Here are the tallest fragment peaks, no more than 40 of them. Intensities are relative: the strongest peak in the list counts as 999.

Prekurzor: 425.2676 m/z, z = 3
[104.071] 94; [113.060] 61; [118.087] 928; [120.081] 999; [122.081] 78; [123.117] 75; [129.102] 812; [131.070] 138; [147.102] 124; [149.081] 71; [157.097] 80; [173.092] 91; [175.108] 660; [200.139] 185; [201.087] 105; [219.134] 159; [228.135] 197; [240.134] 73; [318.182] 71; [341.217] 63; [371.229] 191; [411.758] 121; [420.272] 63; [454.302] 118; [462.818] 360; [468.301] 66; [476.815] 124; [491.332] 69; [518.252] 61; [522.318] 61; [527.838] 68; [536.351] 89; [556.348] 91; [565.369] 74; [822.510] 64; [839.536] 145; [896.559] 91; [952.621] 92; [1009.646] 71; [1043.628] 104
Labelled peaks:
y1: 118.087
imm. F: 120.081
y2-H2O: 157.097
y2: 175.108
int LN-CO: 200.139
int LN: 228.135
b2-H2O: 240.134
int IFG: 318.182
int ILN: 341.217
b3: 371.229
b7-NH3^2: 411.758
b7^2: 420.272
int ILNI: 454.302
b8-NH3^2: 468.301
b8^2: 476.815
b7-NH3: 822.510
b7: 839.536
b8: 952.621
Sequence: KEIKILNIFGV (confidence 99%)
Molecular formula: C61H104N14O15 | Calculated monoisotopic mass: 1272.7806 Da | Mass error: +0.3 ppm | Matched intensity: 59% | Bond coverage: 5 of 10 | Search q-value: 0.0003 | Protein match: Transferrin receptor protein 1 (TFRC, P02786) | Protein positions: 382-392 | Neutral mass: 1272.781 Da

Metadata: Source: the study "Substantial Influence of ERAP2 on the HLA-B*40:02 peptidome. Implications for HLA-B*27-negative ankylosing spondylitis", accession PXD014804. Organism of origin: Homo sapiens. The experiment did not involve protease digestion of the sample. Acquisition details: instrument Q Exactive, fragmentation HCD.